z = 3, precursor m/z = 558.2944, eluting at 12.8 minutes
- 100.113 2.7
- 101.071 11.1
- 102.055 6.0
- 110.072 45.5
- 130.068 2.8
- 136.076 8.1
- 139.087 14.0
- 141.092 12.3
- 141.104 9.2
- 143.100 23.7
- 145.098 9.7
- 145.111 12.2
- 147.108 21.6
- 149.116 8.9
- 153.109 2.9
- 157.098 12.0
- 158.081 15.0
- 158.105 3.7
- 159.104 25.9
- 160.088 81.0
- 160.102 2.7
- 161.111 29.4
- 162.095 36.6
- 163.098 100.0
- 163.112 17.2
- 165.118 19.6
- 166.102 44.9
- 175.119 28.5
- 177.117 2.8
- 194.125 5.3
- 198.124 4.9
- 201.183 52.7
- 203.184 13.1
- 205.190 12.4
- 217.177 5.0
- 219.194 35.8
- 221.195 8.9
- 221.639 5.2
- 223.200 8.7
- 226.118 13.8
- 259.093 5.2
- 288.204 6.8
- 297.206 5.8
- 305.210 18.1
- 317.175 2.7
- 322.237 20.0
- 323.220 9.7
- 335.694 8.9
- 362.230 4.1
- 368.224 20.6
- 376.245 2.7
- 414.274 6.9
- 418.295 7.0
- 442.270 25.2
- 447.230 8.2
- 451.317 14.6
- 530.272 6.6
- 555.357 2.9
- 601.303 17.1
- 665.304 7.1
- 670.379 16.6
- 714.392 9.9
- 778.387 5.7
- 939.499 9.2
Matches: {"[iTRAQ8plex]-HIDPQLAM[Oxidation]GSQR": "very strong"}
Precursor mass error: -3.3 ppm | Intensity explained: 21% | Bonds covered: 7 of 11 | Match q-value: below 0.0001 | Observed mass: 1671.861 Da | Order taken from the database: P4-Q5, A7-M8, G9-Q11
Fragment ions: 101.071 is imm. Q; 110.072 is imm. H; 175.119 is y1; 221.639 is b1++; 335.694 is b3++; 414.274 is a1; 442.270 is b1; 447.230 is y4; 530.272 is y5-CH4SO; 555.357 is b2; 601.303 is y6-CH4SO; 665.304 is y6; 670.379 is b3; 714.392 is y7-CH4SO; 778.387 is y7; 939.499 is y9-CH4SO

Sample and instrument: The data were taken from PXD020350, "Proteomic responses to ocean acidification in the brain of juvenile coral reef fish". Taxon: Acanthochromis polyacanthus. Recorded for this sample: material: whole brain; time: juvenile, 5 weeks old; extract: protein, tryptic peptides, SCX fractionated; mixed channels: control and elevated CO2 (short-term, long-term, inter-generational) for sensitive and tolerant parental phenotypes. The proteins were cleaved with trypsin. The measurements were made on Q Exactive HF.